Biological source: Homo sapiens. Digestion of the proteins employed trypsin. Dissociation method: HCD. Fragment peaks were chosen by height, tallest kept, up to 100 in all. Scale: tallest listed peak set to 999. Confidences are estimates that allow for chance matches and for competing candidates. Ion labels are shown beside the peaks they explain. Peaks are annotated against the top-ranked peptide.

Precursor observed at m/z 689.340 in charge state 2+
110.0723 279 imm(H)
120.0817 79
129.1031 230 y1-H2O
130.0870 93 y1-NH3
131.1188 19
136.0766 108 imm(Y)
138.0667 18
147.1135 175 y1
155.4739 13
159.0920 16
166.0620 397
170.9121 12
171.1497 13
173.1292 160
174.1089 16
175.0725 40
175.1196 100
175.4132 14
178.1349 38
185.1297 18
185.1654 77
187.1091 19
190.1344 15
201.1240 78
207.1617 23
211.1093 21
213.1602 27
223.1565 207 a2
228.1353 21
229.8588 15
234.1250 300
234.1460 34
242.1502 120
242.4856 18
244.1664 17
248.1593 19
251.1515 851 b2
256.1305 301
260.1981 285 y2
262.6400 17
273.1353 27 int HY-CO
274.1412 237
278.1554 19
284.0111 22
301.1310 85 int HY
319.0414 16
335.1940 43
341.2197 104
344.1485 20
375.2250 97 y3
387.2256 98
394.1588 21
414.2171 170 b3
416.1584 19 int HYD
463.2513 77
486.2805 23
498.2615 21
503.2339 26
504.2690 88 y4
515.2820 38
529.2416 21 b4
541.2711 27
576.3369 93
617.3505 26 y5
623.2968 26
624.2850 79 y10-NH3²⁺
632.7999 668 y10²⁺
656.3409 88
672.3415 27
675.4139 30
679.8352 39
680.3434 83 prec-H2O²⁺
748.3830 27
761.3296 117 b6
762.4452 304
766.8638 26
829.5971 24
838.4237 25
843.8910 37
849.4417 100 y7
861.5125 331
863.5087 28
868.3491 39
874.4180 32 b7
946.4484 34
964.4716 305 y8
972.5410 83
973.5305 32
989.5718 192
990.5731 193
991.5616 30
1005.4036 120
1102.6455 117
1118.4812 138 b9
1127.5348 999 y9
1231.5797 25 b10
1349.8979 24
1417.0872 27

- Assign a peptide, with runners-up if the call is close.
  IHYDTMIEN(deam)LK (near certain)